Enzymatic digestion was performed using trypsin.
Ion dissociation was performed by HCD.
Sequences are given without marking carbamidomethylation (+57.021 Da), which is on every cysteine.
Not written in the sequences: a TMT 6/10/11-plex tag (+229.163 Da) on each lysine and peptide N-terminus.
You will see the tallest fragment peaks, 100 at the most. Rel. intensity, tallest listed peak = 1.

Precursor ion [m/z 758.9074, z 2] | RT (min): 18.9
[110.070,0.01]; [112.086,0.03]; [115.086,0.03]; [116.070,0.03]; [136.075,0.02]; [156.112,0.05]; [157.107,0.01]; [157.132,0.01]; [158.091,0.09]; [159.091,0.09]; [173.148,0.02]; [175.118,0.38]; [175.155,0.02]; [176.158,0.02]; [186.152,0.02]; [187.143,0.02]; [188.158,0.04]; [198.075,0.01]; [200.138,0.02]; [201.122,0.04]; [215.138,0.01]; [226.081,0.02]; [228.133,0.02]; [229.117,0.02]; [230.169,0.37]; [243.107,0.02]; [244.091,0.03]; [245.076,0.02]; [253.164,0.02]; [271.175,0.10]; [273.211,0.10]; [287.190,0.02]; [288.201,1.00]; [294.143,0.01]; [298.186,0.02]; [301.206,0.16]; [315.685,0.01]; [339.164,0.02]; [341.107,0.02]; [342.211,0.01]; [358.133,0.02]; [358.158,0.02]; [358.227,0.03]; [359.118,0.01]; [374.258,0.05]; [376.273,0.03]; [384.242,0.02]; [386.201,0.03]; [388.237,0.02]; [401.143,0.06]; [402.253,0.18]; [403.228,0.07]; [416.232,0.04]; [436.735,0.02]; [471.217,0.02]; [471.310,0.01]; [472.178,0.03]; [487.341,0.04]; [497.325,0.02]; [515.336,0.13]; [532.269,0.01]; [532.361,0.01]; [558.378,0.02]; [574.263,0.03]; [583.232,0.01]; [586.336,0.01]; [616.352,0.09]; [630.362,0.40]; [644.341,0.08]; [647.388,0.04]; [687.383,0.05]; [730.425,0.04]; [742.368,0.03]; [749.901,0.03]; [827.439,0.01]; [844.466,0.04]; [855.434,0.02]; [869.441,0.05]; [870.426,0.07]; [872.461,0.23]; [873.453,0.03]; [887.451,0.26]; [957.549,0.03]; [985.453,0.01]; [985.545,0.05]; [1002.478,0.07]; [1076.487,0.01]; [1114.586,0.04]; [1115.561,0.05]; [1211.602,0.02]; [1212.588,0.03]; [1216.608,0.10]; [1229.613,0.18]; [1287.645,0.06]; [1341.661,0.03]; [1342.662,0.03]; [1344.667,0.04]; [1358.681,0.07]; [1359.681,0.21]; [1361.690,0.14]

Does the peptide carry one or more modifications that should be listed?
Modifications to report: none.

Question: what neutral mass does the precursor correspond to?
Take the m/z, subtract 1.00728, multiply what remains by 2, and you get 1515.800 Da.

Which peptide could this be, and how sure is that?
ATIDQNLEDLR
Posterior probability: 99%
Close rivals: none

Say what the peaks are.
175.118 → y1 +R
288.201 → y2 +L
403.228 → y3 +D
532.269 → y4 +E
887.451 → y7 +QNL
1002.478 → y8 +D
1115.561 → y9 +I
1216.608 → y10 +T
301.206 → b1 +A
402.253 → b2 +T
515.336 → b3 +I
630.362 → b4 +D
872.461 → b6 +QN
985.545 → b7 +L
1114.586 → b8 +E
1229.613 → b9 +D
157.107 → y1-H2O
158.091 → y1-NH3
271.175 → y2-NH3
386.201 → y3-NH3
742.368 → y6-NH3
869.441 → y7-H2O
870.426 → y7-NH3
985.453 → y8-NH3
384.242 → b2-H2O
497.325 → b3-H2O
855.434 → b6-NH3
1211.602 → b9-H2O
1212.588 → b9-NH3
273.211 → a1
374.258 → a2
487.341 → a3
844.466 → a6
957.549 → a7
749.901 → p-H2O 2+
187.143 → int TI-CO
200.138 → int NL-CO
201.122 → int ID-CO
215.138 → int TI
228.133 → int NL
229.117 → int ID
243.107 → int QN
244.091 → int DQ
245.076 → int ED
358.133 → int DQN
358.158 → int LED
471.217 → int IDQN
112.086 → imm. R-NH3
230.169 → whole tag

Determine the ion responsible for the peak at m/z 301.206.
Identity of m/z 301.206: b1 - the first residue (A), charge 1+.